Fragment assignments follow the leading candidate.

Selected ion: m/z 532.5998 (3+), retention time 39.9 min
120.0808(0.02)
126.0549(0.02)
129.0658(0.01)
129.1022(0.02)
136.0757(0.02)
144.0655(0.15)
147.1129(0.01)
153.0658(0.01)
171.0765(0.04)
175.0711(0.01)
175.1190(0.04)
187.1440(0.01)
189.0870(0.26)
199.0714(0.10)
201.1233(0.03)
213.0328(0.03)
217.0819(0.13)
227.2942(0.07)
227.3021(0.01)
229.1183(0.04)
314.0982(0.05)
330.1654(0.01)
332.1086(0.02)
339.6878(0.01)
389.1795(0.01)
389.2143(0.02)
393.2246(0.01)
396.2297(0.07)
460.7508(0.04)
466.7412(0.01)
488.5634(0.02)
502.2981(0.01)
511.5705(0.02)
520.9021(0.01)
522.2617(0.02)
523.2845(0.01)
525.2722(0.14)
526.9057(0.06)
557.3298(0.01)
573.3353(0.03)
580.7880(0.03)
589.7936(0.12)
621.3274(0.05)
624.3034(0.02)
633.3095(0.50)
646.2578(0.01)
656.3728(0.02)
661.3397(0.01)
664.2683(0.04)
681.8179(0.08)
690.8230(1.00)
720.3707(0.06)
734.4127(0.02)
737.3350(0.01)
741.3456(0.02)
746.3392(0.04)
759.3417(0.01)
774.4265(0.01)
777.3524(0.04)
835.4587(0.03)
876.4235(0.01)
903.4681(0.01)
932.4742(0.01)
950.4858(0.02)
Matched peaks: 147.1129: y1 +K, 389.2143: y4 +AGN, 502.2981: y5 +I, 573.3353: y6 +A, 720.3707: y7 +M[Oxidation], 664.2683: b6, 777.3524: b7 +I, 389.1795: b7++, 876.4235: b8 +V, 129.1022: y1-H2O, 656.3728: y7-CH4SO, 646.2578: b6-H2O, 759.3417: b7-H2O
Best hit: EHGPENIVM[Oxidation]AIAGNK
Probability: 90%
Close rivals: none close
Elemental formula: C67H110N20O23S
Backbone bonds with an ion: 7 of 14
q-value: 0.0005
Protein's organism: Homo sapiens

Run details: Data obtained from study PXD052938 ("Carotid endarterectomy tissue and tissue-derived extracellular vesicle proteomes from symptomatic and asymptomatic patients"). In terms of species, the sample is from Homo sapiens. Cleavage enzyme: trypsin. The fragmentation method was HCD, and the measurements were made on Orbitrap Exploris 480.